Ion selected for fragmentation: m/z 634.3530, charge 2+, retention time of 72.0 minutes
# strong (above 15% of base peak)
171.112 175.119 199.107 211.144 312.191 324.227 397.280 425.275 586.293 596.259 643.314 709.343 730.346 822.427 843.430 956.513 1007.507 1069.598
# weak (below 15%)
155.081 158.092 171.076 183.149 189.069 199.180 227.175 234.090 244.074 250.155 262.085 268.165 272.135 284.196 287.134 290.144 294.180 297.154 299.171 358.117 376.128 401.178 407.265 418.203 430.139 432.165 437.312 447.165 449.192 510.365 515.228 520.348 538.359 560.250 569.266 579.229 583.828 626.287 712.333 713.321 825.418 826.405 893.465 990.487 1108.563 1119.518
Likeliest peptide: TPLIISGPAQDR
Match confidence: 0.99
Formula: C55H94N16O18
Theoretical neutral mass: 1266.6932 Da
Mass error: -1.4 ppm
Bonds covered: 10 of 11
Protein's organism: Ruegeria pomeroyi
Residues whose order the peaks leave open: P8-A9
Annotated peaks:
155.081 int GP
158.092 y1-NH3
171.112 a2
175.119 y1
183.149 int PL-CO
199.107 b2
199.180 int LI-CO
211.144 int PL
227.175 int LI
272.135 y2-H2O
284.196 a3
290.144 y2
294.180 b3-H2O
297.154 int PAQ
312.191 b3
324.227 int PLI
397.280 a4
401.178 y3-NH3
407.265 b4-H2O
418.203 y3
425.275 b4
437.312 int PLII
510.365 a5
520.348 b5-H2O
538.359 b5
569.266 y5-NH3
583.828 y11++
586.293 y5
626.287 y6-NH3
643.314 y6
712.333 y7-H2O
713.321 y7-NH3
730.346 y7
825.418 y8-H2O
826.405 y8-NH3
843.430 y8
956.513 y9
1069.598 y10
Probable second peptide in the scan: C(cam)TNAIIFC(cam)NR, 2+, precursor 634.80. Ions: b2 262.085, b3 376.128, b4 447.165, y3 449.192, b5 560.250, y4 596.259, y5 709.343, y6 822.427, y7 893.465, y8 1007.507

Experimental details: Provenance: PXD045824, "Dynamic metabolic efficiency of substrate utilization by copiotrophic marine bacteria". The study covers Alteromonas macleodii and Ruegeria pomeroyi DSS-3. Experimental condition: strain: DSS-3; material: cells; medium: acetate. Proteolysis: trypsin. Measured on Orbitrap Fusion.